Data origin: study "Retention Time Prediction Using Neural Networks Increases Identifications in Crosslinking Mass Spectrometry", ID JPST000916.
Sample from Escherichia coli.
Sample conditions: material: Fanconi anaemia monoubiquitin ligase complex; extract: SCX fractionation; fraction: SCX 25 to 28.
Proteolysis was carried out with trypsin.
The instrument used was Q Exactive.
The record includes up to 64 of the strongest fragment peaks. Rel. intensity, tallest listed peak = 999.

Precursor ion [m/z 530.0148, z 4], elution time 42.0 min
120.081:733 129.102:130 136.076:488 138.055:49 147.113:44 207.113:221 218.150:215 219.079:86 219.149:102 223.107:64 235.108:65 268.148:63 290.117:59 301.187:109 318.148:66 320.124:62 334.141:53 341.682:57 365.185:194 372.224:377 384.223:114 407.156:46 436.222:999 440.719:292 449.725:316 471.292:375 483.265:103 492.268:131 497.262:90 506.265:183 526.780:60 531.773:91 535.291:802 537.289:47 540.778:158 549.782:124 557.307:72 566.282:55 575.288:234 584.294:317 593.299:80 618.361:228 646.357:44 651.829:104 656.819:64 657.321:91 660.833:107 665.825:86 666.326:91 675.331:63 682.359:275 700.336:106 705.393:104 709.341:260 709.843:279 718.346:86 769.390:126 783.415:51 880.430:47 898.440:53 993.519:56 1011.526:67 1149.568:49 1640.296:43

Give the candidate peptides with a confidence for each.
EGFKIAHDISSYSFVAM(ox)AK (0.99)

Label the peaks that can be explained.
m/z 120.081: imm(F)
m/z 129.102: y1-H2O+
m/z 136.076: imm(Y)
m/z 147.113: y1+
m/z 207.113: internal SF-CO
m/z 218.150: y2+
m/z 219.079: internal AM(ox)
m/z 223.107: b4-NH3++
m/z 235.108: internal SF
m/z 268.148: y5++
m/z 290.117: internal AM(ox)A
m/z 301.187: y3-CH4SO+
m/z 318.148: internal VAM(ox)
m/z 334.141: b3+
m/z 341.682: y6++
m/z 365.185: y3+
m/z 372.224: y4-CH4SO+
m/z 436.222: y4+
m/z 440.719: b8-H2O++
m/z 449.725: b8++
m/z 471.292: y5-CH4SO+
m/z 497.262: b9-H2O++
m/z 506.265: b9++
m/z 535.291: y5+
m/z 540.778: b10-H2O++
m/z 549.782: b10++
m/z 557.307: b5-H2O+
m/z 584.294: b11-H2O++
m/z 593.299: b11++
m/z 618.361: a6+
m/z 646.357: b6+
m/z 665.825: b12-H2O++
m/z 666.326: b12-H2O++ isotope
m/z 682.359: y6+
m/z 705.393: y7-CH4SO+
m/z 709.341: b13-H2O++
m/z 709.843: b13-H2O++ isotope
m/z 718.346: b13++
m/z 769.390: y7+
m/z 783.415: b7+
m/z 880.430: b8-H2O+
m/z 898.440: b8+
m/z 993.519: b9-H2O+
m/z 1011.526: b9+

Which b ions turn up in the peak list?
b3, b6, b7, b8, b9, b10, b11 and b13.

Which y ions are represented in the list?
y1, y2, y3, y4, y5, y6 and y7.